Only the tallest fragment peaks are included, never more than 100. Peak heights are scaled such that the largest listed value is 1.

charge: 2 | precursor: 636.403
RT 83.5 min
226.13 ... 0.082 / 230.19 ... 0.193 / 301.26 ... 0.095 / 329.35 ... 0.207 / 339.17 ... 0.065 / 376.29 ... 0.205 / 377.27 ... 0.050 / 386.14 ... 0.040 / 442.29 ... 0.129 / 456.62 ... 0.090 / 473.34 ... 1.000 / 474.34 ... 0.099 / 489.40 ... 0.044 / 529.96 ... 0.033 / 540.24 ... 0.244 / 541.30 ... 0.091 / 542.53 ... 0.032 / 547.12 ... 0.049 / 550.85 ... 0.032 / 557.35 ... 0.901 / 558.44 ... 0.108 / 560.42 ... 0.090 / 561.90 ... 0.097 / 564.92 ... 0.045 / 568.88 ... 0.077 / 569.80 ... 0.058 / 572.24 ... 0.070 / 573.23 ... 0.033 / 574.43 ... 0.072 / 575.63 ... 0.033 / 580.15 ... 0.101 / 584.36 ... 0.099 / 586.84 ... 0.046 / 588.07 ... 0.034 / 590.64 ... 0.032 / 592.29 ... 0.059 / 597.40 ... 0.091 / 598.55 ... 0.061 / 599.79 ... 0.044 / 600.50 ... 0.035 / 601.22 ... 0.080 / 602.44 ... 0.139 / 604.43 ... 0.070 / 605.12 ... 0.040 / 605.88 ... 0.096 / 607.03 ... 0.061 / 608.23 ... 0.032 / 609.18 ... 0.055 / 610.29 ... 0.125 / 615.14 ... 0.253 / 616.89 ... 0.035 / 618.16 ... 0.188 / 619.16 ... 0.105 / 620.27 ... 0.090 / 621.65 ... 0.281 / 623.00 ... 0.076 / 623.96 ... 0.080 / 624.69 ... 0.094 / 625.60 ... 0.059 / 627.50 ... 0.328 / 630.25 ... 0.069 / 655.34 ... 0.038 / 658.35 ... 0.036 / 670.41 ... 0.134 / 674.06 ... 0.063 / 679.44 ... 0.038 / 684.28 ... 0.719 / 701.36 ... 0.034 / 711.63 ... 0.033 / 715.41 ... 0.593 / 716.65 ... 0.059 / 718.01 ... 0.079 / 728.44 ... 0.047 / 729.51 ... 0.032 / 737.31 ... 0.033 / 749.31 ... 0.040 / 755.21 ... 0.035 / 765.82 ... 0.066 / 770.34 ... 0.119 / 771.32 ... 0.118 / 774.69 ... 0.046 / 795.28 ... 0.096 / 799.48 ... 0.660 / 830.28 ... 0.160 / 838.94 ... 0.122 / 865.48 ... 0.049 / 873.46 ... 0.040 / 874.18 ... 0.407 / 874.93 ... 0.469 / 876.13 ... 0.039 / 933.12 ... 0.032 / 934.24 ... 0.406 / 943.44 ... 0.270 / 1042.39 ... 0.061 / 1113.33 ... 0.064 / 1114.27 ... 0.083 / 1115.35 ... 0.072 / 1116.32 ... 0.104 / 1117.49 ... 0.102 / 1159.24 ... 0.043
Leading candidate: (+229.16)-VLDLEPK(+229.16)
P(correct): 0.99
Mods: a TMT 6/10/11-plex tag on the N-terminus and a TMT 6/10/11-plex tag on K7 | Formula: C53[13C]8H104N10[15N]2O16 | Share of listed intensity explained: 39% | Cleavages seen: 6 of 6 | Source protein: Coilin (COIL, P38432) | Residues: 145-151 | Protein's organism: Homo sapiens | Residues the ladder does not order: none
Identified fragments: 301.26 -> a1, 329.35 -> b1, 376.29 -> y1, 377.27 -> y1 13C, 442.29 -> b2, 473.34 -> y2, 474.34 -> y2 13C, 557.35 -> b3, 558.44 -> b3 13C, 584.36 -> y3-H2O, 602.44 -> y3, 627.50 -> precursor-H2O²⁺, 670.41 -> b4, 715.41 -> y4, 799.48 -> b5, 943.44 -> y6

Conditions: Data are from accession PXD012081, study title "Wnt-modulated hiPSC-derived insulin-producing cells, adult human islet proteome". Taxonomy: Homo sapiens. Experimental condition: run type: fraction series; material: hiPSC-derived pancreatic endocrine cells and adult pancreatic islets (mixed in TMT pool); extract: basic pH reversed-phase peptide fraction. Protease used: trypsin. Run on Orbitrap Fusion, fragmented with CID. Fragment masses are of low resolution, good to about 0.5 m/z.